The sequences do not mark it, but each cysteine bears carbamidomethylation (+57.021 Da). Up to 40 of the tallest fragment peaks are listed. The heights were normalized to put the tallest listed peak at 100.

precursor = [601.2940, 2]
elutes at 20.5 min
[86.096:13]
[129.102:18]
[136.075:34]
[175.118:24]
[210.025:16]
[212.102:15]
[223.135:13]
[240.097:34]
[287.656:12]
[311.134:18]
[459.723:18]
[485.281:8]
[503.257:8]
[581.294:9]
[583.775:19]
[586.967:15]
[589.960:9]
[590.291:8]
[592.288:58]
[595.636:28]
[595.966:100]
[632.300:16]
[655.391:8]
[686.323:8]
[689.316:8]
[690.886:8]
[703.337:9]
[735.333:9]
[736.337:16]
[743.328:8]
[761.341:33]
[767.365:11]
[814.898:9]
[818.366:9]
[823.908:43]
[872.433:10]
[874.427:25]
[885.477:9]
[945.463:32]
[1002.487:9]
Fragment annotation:
m/z 592.288: precursor-H2O++
m/z 874.427: y7
m/z 175.118: y1
m/z 311.134: b3-NH3
m/z 632.300: y5
m/z 86.096: immonium L/I
m/z 1002.487: y8
m/z 503.257: y4
Rank 1: AQQELEEQAR
ID confidence: favoured, 80%
Lower-ranked matches: AQQLEEEQAR (outside chance, 20%)
Precursor neutral mass: 1200.573 Da

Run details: The sample was obtained from Mus musculus. Sample conditions: material: keratinocytes; genotype: Cre-inducible TurboID-MAP3K1 transgenic. Enzymatic digestion was performed using trypsin. How were the spectra acquired? On Orbitrap Eclipse, using HCD.